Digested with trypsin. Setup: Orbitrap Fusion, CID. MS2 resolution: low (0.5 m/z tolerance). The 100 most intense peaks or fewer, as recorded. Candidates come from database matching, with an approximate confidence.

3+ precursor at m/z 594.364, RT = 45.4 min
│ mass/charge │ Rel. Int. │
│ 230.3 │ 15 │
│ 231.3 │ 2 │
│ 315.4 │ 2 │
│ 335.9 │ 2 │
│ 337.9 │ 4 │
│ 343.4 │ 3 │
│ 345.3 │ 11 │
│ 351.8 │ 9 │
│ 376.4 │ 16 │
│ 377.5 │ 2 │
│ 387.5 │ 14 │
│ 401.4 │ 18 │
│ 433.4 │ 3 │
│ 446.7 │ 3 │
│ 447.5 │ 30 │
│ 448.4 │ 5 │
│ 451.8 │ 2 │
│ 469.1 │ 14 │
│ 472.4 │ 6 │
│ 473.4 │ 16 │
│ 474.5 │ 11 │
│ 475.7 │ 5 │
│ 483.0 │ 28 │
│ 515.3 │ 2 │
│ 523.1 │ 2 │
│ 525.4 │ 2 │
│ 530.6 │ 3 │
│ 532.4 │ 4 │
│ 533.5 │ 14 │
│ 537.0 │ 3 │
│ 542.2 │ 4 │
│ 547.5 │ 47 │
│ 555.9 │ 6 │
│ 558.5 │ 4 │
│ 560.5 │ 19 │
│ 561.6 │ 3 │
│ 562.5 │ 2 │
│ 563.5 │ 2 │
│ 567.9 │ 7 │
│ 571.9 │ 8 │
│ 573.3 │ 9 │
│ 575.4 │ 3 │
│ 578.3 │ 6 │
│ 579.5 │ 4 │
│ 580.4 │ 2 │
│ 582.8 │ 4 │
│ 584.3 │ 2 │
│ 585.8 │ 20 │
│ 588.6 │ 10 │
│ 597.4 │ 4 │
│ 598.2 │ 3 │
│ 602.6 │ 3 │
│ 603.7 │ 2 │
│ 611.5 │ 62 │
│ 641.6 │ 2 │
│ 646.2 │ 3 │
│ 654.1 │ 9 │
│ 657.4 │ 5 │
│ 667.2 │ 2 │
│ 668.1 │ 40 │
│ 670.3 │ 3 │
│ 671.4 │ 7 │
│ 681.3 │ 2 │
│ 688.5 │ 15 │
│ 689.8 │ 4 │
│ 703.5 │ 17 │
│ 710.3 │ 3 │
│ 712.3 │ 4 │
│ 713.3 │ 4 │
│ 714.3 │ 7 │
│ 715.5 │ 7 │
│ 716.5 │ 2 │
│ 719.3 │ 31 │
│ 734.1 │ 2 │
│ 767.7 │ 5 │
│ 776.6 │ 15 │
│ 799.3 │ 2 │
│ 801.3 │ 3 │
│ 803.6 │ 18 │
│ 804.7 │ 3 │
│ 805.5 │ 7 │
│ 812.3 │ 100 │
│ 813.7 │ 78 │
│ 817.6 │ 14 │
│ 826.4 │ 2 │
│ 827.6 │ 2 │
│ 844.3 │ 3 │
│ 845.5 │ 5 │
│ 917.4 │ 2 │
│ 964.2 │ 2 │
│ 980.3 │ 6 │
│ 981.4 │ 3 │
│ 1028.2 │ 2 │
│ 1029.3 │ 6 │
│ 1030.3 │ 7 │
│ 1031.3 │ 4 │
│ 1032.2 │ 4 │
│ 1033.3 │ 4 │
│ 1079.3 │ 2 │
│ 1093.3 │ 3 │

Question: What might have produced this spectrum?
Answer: (+229.16)-DK(+229.16)VYEQLAK(+229.16) - secure, 99%

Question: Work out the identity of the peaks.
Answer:
611.5	b6 2+
547.5	b5 2+
668.1	b7 2+
719.3	y8 2+
447.5	y2
483.0	b4 2+
560.5	y3
401.4	b3 2+
703.5	b8 2+
376.4	y1
688.5	y4
817.6	y5
345.3	b1
588.6	p-H2O 3+
351.8	b2 2+
448.4	y2 13C
561.6	y3 13C
377.5	y1 13C

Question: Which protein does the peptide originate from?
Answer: Protein UXT (UXT, Q9UBK9), residues 40 to 48.